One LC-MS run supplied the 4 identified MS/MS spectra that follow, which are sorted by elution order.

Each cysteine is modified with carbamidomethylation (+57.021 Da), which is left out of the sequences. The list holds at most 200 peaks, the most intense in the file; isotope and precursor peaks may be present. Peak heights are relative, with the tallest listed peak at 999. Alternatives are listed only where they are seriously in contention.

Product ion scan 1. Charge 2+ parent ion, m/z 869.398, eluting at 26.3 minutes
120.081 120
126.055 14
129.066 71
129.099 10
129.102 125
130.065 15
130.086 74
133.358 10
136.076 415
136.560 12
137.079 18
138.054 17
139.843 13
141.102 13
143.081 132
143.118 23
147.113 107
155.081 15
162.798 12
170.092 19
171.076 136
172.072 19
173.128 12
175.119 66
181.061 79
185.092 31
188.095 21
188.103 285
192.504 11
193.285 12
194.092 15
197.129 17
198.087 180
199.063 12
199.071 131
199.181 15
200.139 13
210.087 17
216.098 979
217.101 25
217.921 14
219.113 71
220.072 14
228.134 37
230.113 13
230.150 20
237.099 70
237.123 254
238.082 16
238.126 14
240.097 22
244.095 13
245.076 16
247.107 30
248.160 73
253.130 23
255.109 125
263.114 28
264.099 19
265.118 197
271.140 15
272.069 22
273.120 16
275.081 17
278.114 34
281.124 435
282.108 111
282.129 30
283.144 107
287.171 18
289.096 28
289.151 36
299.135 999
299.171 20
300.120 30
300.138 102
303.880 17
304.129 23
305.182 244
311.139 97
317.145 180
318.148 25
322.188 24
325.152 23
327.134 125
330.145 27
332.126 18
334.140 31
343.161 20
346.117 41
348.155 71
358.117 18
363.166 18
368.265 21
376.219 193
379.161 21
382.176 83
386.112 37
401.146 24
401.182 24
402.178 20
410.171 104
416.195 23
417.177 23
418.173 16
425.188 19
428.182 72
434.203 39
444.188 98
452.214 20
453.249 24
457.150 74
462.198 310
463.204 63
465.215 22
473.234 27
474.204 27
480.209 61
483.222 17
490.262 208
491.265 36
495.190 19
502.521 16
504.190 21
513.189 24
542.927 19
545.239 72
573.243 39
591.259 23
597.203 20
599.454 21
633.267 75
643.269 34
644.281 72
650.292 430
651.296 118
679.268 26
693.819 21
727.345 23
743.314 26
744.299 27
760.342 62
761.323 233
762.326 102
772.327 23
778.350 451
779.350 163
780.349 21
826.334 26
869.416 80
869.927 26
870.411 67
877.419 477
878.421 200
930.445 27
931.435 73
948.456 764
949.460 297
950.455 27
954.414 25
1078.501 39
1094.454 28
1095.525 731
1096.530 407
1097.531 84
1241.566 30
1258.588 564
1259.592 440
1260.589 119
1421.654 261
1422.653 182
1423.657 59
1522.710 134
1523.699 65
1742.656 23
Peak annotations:
ion	m/z
y(1) +K	147.11
y(2) +T	248.16
y(3) +G	305.18
y(4) +A	376.22
y(5) +N	490.26
y(6) +C	650.29
y(7) +Q	778.35
y(8) +V	877.42
y(9) +A	948.46
y(10) +F	1095.53
y(11) +Y	1258.59
y(12) +Y	1421.65
y(13) +T	1522.71
b(2) +NT	216.10
b(3) +T	317.15
b(4) +Y	480.21
b(5) +Y	643.27
y(1)-H2O	129.10
y(1)-NH3	130.09
y(2)-H2O	230.15
y(3)-H2O	287.17
y(5)-NH3	473.23
y(6)-NH3	633.27
y(7)-H2O	760.34
y(7)-NH3	761.32
y(9)-H2O	930.45
y(9)-NH3	931.44
y(10)-NH3	1078.50
y(11)-NH3	1241.57
b(2)-H2O	198.09
b(2)-NH3	199.07
b(3)-H2O	299.14
b(3)-NH3	300.12
b(4)-H2O	462.20
b(6)-H2O	772.33
a(2)	188.10
a(3)	289.15
a(4)	452.21
int. AG	129.07
int. VQ-CO	200.14
int. FA	219.11
int. VQ	228.13
int. AGT	230.11
int. TY-CO	237.12
int. TY-H2O	247.11
int. TY	265.12
int. CN	275.08
int. YF-CO	283.14
int. QC	289.10
int. AVQ	299.17
int. YF	311.14
int. YY	327.13
int. CNA	346.12
int. YFA	382.18
int. TYY-H2O	410.17
int. TYY	428.18
int. YYF	474.20
int. YYFA	545.24
imm. F	120.08
imm. Y	136.08
imm. Y isotope	137.08
b(2) isotope	217.10
int. TY-CO isotope	238.13
b(3)-H2O isotope	300.14
b(3) isotope	318.15
b(4)-H2O isotope	463.20
y(5) isotope	491.27
y(6) isotope	651.30
y(7)-NH3 isotope	762.33
y(7) isotope	779.35
y(7) 2nd isotope	780.35
y(8) isotope	878.42
y(9) isotope	949.46
y(9) 2nd isotope	950.46
y(10) isotope	1096.53
y(10) 2nd isotope	1097.53
y(11) isotope	1259.59
y(11) 2nd isotope	1260.59
y(12) isotope	1422.65
y(12) 2nd isotope	1423.66
Ranked matches: {"NTTYYFAVQCNAGTK": 0.99}
Intensity explained: 80%; Cleavages seen: 13 of 14

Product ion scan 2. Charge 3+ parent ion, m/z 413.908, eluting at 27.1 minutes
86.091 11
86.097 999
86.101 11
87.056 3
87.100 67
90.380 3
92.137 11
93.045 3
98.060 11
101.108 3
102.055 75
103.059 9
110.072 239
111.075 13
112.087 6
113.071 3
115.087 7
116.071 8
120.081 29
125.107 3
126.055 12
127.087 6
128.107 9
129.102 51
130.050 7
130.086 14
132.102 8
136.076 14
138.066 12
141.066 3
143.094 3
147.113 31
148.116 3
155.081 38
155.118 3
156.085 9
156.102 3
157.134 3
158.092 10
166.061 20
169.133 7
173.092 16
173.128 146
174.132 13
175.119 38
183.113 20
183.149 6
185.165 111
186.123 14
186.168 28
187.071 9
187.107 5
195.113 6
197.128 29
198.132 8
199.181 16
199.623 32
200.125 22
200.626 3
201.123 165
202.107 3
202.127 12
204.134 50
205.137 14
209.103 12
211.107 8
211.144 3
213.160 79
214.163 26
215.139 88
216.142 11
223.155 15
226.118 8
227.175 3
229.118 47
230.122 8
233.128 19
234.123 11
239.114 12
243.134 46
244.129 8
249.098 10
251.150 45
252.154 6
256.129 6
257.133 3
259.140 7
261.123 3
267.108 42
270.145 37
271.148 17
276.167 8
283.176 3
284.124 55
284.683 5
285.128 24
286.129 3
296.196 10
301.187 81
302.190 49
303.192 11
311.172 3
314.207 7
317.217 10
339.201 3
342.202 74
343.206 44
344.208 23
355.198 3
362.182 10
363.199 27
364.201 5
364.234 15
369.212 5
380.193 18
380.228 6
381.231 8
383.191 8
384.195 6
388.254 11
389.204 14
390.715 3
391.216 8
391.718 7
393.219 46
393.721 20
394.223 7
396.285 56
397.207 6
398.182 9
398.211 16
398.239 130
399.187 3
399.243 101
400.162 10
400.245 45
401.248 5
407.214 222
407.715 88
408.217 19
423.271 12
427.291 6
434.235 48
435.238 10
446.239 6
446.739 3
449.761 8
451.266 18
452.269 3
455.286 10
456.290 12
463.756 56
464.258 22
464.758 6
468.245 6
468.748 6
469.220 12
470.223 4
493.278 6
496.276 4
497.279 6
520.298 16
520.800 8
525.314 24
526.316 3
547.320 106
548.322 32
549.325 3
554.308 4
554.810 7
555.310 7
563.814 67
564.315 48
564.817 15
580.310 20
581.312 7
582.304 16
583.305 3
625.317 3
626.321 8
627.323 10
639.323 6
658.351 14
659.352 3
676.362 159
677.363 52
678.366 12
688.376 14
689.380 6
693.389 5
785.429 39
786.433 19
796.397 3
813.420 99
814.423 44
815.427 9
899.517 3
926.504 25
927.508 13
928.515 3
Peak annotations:
ion	m/z
y(1) +K	147.11
y(2) +G	204.13
y(3) +L	317.22
y(4) +A	388.25
y(5) +H	525.31
y(6) +Y	688.38
y(7) +P	785.43
y(7) 2+	393.22
y(8) 2+ +L	449.76
y(10) 2+ +EV	563.81
b(2) +LE	243.13
b(3) +V	342.20
b(4) +L	455.29
y(1)-H2O	129.10
y(1)-NH3	130.09
y(2)-H2O	186.12
y(2)-NH3	187.11
y(10)-H2O 2+	554.81
a(2)	215.14
a(3)	314.21
a(4)	427.29
int. LP-CO	183.15
int. VL-CO	185.17
int. EV-CO	201.12
int. HA	209.10
int. EV-H2O	211.11
int. LP	211.14
int. VL	213.16
int. EV	229.12
int. PY-CO	233.13
int. PY	261.12
int. PYH	398.18
int. PYHA	469.22
int. PYHAL	582.30
int. PYHALG	639.32
imm. L/I	86.10
imm. K	101.11
imm. E	102.06
imm. H	110.07
imm. Y	136.08
imm. L/I isotope	87.10
imm. E isotope	103.06
imm. H isotope	111.08
y(1) isotope	148.12
int. VL-CO isotope	186.17
int. EV-CO isotope	202.13
y(2) isotope	205.14
int. VL isotope	214.16
a(2) isotope	216.14
int. EV isotope	230.12
y(7) 2+ isotope	393.72
y(7) 2+ 2nd isotope	394.22
int. PYH isotope	399.19
int. PYHA isotope	470.22
y(5) isotope	526.32
y(10)-H2O 2+ isotope	555.31
y(10) 2+ isotope	564.32
y(10) 2+ 2nd isotope	564.82
int. PYHAL isotope	583.31
y(6) isotope	689.38
y(7) isotope	786.43
Ranked matches: {"LEVLPYHALGK": 0.99}
Intensity explained: 49%; Cleavages seen: 10 of 10

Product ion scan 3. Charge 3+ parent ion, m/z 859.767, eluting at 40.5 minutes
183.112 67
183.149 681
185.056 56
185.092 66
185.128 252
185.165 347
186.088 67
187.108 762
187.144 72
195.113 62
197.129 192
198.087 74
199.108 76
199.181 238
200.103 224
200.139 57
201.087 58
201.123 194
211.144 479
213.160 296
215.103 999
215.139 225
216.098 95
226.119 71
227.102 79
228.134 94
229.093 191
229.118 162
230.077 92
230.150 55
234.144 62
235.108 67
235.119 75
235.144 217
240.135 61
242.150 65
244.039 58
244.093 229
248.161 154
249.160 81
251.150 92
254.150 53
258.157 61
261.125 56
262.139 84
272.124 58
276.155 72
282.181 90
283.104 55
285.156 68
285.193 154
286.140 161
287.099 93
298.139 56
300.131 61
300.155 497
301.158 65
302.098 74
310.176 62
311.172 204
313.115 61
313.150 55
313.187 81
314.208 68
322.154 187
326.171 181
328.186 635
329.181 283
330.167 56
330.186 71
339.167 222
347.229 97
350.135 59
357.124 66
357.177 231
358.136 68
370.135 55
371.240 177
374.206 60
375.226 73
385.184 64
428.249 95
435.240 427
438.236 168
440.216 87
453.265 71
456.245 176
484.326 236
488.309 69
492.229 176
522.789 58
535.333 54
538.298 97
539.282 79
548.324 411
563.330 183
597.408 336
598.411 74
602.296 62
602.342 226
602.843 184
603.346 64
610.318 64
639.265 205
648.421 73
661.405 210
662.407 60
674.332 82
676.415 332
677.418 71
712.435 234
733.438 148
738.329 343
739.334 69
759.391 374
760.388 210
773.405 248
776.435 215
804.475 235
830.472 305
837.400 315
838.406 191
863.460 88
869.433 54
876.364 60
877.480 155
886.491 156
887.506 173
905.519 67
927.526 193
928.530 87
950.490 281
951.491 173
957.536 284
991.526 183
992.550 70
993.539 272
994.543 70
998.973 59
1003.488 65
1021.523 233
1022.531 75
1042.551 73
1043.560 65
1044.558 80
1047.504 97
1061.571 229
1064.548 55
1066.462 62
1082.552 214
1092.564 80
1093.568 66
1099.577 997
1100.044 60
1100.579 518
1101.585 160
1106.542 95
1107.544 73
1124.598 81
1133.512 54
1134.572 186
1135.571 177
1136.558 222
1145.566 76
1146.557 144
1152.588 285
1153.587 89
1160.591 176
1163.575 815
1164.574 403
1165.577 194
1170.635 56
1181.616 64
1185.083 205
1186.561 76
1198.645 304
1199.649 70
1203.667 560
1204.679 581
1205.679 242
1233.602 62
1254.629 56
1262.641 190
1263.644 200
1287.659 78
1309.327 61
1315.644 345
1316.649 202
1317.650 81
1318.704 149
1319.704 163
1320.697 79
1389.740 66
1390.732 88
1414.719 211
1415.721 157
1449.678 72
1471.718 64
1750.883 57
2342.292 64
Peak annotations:
ion	m/z
y(2) +M[+15.9949]R	322.15
y(3) +L	435.24
y(4) +I	548.32
y(5) +I	661.41
y(6) +D	776.44
y(7) +T	877.48
y(8) +N	991.53
y(10) +GD	1163.58
y(11) +V	1262.64
b(3) +AAG	200.10
b(4) +I	313.19
b(6) +IH	563.33
b(7) +L	676.42
b(8) +G	733.44
b(9) +A	804.48
b(10) +T	905.52
b(10) 2+	453.27
b(11) +S	992.55
b(12) +C	1152.59
b(13) +Y	1315.64
b(14) +V	1414.72
y(2)-CH4SO	258.16
y(3)-CH4SO	371.24
y(4)-CH4SO	484.33
y(5)-CH4SO	597.41
y(6)-CH4SO	712.44
y(8)-CH4SO	927.53
y(9)-CH4SO	1042.55
y(10)-CH4SO	1099.58
y(10)-H2O	1145.57
y(10)-NH3	1146.56
y(11)-CH4SO	1198.65
y(18)-H2O 2+	998.97
b(10)-H2O	887.51
b(12)-H2O	1134.57
a(4)	285.19
a(6)	535.33
a(7)	648.42
a(12)	1124.60
a(13)	1287.66
int. AGI	242.15
int. VGD	272.12
int. GDN	287.10
int. TDI	330.17
y(5)-CH4SO isotope	598.41
y(5) isotope	662.41
b(7) isotope	677.42
y(8)-CH4SO isotope	928.53
y(9)-CH4SO isotope	1043.56
y(9)-CH4SO 2nd isotope	1044.56
y(10)-CH4SO isotope	1100.58
y(10)-CH4SO 2nd isotope	1101.59
b(12)-H2O isotope	1135.57
b(12) isotope	1153.59
y(10) isotope	1164.57
y(10) 2nd isotope	1165.58
y(11)-CH4SO isotope	1199.65
y(11) isotope	1263.64
b(13) isotope	1316.65
b(13) 2nd isotope	1317.65
b(14) isotope	1415.72
Ranked matches: {"AAGIIHLGATSCYVGDNTDIILM[+15.9949]R": 0.99}
Intensity explained: 35%; Cleavages seen: 18 of 23

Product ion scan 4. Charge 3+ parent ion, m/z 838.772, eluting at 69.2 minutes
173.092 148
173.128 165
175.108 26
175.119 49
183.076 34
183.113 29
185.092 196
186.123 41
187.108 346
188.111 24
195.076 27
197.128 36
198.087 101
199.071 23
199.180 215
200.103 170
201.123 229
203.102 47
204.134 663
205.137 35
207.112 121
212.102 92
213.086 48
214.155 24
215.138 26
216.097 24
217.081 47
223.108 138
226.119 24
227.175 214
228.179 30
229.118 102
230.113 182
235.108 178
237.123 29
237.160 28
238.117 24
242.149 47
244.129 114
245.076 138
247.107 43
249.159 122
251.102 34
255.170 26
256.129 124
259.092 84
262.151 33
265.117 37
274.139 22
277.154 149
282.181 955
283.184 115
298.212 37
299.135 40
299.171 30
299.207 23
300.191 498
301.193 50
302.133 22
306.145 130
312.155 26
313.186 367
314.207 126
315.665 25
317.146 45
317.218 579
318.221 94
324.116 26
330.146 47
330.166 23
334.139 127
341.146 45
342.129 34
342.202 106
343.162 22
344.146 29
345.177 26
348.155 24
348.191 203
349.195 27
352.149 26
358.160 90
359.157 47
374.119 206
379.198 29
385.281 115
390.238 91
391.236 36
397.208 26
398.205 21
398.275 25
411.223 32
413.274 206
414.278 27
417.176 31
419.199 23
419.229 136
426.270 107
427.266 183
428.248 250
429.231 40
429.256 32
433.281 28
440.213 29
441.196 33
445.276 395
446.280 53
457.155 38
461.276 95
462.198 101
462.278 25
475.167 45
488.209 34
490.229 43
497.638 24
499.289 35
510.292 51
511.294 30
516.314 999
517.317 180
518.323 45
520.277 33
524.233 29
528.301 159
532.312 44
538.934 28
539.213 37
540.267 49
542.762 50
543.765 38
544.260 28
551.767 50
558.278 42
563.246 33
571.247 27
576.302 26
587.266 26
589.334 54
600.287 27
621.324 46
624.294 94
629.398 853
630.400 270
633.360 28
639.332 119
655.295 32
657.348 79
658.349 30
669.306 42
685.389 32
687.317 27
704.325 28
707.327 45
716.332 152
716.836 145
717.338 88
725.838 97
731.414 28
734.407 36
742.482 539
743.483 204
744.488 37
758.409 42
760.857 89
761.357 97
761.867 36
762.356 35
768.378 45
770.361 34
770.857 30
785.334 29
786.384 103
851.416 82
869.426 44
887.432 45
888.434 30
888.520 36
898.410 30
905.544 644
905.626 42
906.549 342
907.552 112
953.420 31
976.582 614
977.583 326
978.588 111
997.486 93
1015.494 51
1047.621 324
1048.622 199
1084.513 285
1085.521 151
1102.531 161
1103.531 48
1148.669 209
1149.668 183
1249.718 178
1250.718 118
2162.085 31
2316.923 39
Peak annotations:
ion	m/z
y(2) +GK	204.13
y(3) +L	317.22
y(4) +Q	445.28
y(5) +A	516.31
y(6) +I	629.40
y(7) +L	742.48
y(8) +Y	905.54
y(9) +A	976.58
y(10) +A	1047.62
y(11) +T	1148.67
y(12) +T	1249.72
b(2) +VS	187.11
b(3) +I	300.19
b(4) +L	413.27
b(5) +D	528.30
b(6) +E	657.35
b(7) +E	786.38
b(8) +T	887.43
b(9) +Q	1015.49
b(10) +S	1102.53
y(2)-H2O	186.12
y(3)-H2O	299.21
y(4)-H2O	427.27
y(4)-NH3	428.25
y(5)-NH3	499.29
y(8)-NH3	888.52
b(3)-H2O	282.18
b(5)-H2O	510.29
b(6)-H2O	639.33
b(7)-H2O	768.38
b(8)-H2O	869.43
b(9)-H2O	997.49
b(10)-H2O	1084.51
a(4)	385.28
int. TA	173.09
int. SI-CO	173.13
int. TT-CO	175.11
int. SI-H2O	183.11
int. TT-H2O	185.09
int. QS-H2O	198.09
int. IL-CO	199.18
int. AQ	200.10
int. SI	201.12
int. TT	203.10
int. AY-CO	207.11
int. TQ-H2O	212.10
int. QL-CO	214.16
int. QS	216.10
int. DE-CO	217.08
int. SY-CO	223.11
int. TAA-H2O	226.12
int. IL	227.18
int. LD	229.12
int. TQ	230.11
int. AY	235.11
int. YT-CO	237.12
int. QL	242.15
int. TAA	244.13
int. DE	245.08
int. YT-H2O	247.11
int. YL-CO	249.16
int. SY	251.10
int. TTA-H2O	256.13
int. EE	259.09
int. YT	265.12
int. TTA	274.14
int. YL	277.15
int. LIA	298.21
int. TQS-H2O	299.14
int. QLG	299.17
int. AAY	306.15
int. IAQ	313.19
int. SIL	314.21
int. TQS	317.15
int. SYT-H2O	334.14
int. ETQ-H2O	341.15
int. ILD	342.20
int. TTAA	345.18
int. AYL	348.19
int. SYT	352.15
int. LDE	358.16
int. ETQ	359.16
int. DEE	374.12
int. YLI	390.24
int. AAYL	419.23
int. LIAQ	426.27
int. SILD	429.23
int. AYLI	461.28
int. DEET	475.17
b(2) isotope	188.11
y(2) isotope	205.14
int. IL isotope	228.18
b(3)-H2O isotope	283.18
b(3) isotope	301.19
y(3) isotope	318.22
int. AYL isotope	349.20
b(4) isotope	414.28
y(4)-NH3 isotope	429.26
y(4) isotope	446.28
int. AYLI isotope	462.28
b(5)-H2O isotope	511.29
y(5) isotope	517.32
y(5) 2nd isotope	518.32
y(6) isotope	630.40
b(6) isotope	658.35
y(7) isotope	743.48
y(7) 2nd isotope	744.49
b(8) isotope	888.43
y(8) isotope	906.55
y(8) 2nd isotope	907.55
y(9) isotope	977.58
y(9) 2nd isotope	978.59
y(10) isotope	1048.62
b(10)-H2O isotope	1085.52
b(10) isotope	1103.53
y(11) isotope	1149.67
y(12) isotope	1250.72
Ranked matches: {"VSILDEETQSYTTAAYLIAQLGK": 0.99}
Intensity explained: 85%; Cleavages seen: 20 of 22

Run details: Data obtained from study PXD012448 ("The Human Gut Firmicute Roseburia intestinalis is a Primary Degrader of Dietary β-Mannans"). The sample derives from Roseburia intestinalis L1-82. The sample: strain: L1-82; genome: PRJNA30005; medium: YCFA with 0.5% acetylated galactoglucomannan; time: mid-exponential phase. Peptides were produced with trypsin as the protease. Instrument used: Q Exactive. Fragmentation used: HCD.